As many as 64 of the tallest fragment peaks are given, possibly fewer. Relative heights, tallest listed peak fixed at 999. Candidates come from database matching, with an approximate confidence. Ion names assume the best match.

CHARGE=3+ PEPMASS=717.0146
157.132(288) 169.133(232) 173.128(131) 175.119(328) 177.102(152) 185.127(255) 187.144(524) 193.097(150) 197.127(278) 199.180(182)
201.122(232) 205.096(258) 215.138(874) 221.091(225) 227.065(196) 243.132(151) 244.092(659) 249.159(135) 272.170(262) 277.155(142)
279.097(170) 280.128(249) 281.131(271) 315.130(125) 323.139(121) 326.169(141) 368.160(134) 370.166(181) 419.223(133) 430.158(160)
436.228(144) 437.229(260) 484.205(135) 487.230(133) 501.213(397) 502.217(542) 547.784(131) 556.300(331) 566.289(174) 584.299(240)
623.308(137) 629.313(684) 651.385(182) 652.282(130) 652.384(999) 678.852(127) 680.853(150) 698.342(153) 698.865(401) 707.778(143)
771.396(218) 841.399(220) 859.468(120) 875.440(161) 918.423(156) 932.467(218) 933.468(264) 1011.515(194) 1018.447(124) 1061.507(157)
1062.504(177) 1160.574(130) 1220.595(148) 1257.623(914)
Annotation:
487.230  y4
875.440  y7 +PYK
932.467  y8 +G
1061.507  y9 +E
1160.574  y10 +V
1257.623  y11 +P
629.313  y11++
678.852  y12++ +V
244.092  b2 +DQ
315.130  b3 +A
430.158  b4 +D
227.065  b2-NH3
326.169  int(PVE)
1062.504  y9 isotope
Best hit: DQADYISVPVEGPYKPAHY (99%)
Molecular formula: C99H141N23O31 | Intensity explained: 25% | Bonds covered: 10 of 18 | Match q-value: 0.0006 | Measured neutral mass: 2148.022 Da | Cleavage: one end was not made by the enzyme

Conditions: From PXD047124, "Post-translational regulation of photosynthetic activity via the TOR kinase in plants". Sample origin: Nicotiana benthamiana. Recorded for this sample: material: leaf; treatment: AZD-8055 (TOR inhibitor); dose: 10 µM. Proteins were digested with trypsin. Fragment spectra were generated by HCD and measured on Q Exactive.